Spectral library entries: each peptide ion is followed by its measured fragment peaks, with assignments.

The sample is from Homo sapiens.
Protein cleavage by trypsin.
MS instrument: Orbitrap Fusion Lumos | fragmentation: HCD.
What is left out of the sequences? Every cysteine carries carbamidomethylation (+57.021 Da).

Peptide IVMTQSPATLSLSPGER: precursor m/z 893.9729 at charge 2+
144.065|0.06
167.033|0.03
168.065|0.21
168.659|0.03
171.076|0.03
175.119|0.09 "y1"
178.246|0.94
178.256|0.28
185.091|0.03 "int(SP)"
185.165|0.14 "a2"
186.076|0.15
201.122|0.03 "int(LS)"
204.086|0.53
206.118|0.03
213.160|0.19 "b2"
219.989|0.03
227.175|0.04
230.113|0.08 "int(TQ)"
233.096|0.05 "int(MT)"
249.759|0.03
274.092|0.22
279.911|0.03
292.104|0.04
344.200|0.07 "b3"
350.511|0.03
355.198|0.06 "int(LSPG)"
355.939|0.03
357.140|0.04
366.140|0.29
383.193|0.04
441.209|0.04 "y4-NH3"
445.249|0.04 "b4"
448.183|0.04 "int(MTQS)"
458.236|0.24 "y4"
466.230|0.07
476.678|0.03
484.241|0.08
512.879|0.03
545.269|0.22 "y5"
573.307|0.07 "b5"
590.334|0.04
642.327|0.05 "b6-H2O"
658.351|0.09 "y6"
660.337|0.12 "b6"
675.357|0.04
745.383|0.31 "y7"
787.895|0.06 "y15++"
795.343|0.04
804.739|0.04
858.468|0.13 "y8"
884.970|0.04 "prec-H2O++"
885.465|0.16 "prec-NH3++"
890.192|0.04
890.896|0.04
959.515|0.10 "y9"
1001.244|0.04
1024.990|0.05
1025.488|0.14
1030.553|0.06 "y10"
1035.466|0.05
1035.990|0.05
1042.559|0.06 "b10"
1127.604|1.00 "y11"
1156.542|0.05
1214.637|0.69 "y12"
1279.677|0.04
1325.672|0.07 "y13-NH3"
1342.695|0.22 "y13"
1443.744|0.16 "y14"
1574.784|0.14 "y15"
Estimated confidence: confident